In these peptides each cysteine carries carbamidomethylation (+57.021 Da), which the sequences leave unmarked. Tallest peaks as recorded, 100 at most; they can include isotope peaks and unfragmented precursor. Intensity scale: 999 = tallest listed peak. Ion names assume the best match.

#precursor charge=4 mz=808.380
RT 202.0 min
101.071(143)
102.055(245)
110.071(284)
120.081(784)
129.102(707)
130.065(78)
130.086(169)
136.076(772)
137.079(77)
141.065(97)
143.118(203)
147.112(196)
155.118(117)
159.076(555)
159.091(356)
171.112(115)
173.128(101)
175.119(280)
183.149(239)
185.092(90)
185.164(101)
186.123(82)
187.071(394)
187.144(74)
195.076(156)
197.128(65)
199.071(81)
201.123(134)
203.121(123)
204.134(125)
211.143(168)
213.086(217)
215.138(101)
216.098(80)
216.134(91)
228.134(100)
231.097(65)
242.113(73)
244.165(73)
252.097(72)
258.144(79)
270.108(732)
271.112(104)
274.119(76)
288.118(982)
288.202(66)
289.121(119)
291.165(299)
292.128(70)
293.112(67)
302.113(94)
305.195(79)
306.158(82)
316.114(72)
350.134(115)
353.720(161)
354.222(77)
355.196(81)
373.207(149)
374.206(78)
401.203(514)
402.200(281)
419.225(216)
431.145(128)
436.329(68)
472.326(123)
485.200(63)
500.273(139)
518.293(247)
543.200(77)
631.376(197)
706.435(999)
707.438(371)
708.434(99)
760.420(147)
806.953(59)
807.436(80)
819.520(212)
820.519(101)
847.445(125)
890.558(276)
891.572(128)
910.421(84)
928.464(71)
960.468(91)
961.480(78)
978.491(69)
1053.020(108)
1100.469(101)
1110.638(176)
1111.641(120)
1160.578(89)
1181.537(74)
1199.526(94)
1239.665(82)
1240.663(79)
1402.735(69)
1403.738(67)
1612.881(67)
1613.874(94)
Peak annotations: [(101.071, "imm Q"), (102.055, "imm E"), (120.081, "imm F"), (129.102, "y(1)-H2O"), (130.086, "y(1)-NH3"), (147.112, "y(1)"), (159.076, "a(2)"), (159.091, "imm W"), (186.123, "y(2)-H2O"), (187.071, "b(2)"), (204.134, "y(2)"), (288.118, "a(3)"), (289.121, "a(3) isotope"), (291.165, "y(3)"), (316.114, "b(3)"), (401.203, "internal EVAT"), (402.200, "y(4)-NH3"), (419.225, "y(4)"), (431.145, "b(4)"), (518.293, "y(5)"), (631.376, "y(6)"), (760.420, "y(7)"), (847.445, "y(8)"), (1053.020, "y(19)++"), (1160.578, "y(21)++")]
Sequence: DAEDWFFSKTEELN(+0.98)REVATNSELVQSGK (fair); or DAEDWFFSKTEELNREVATN(+0.98)SELVQSGK (speculative)
Source protein: Keratin, type I cytoskeletal 17 (KRT17, Q04695)
Position in protein: 270-297
Precursor neutral mass: 3229.491 Da

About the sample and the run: Species: Homo sapiens. Protease for the digest: trypsin. Fragmentation was done with HCD.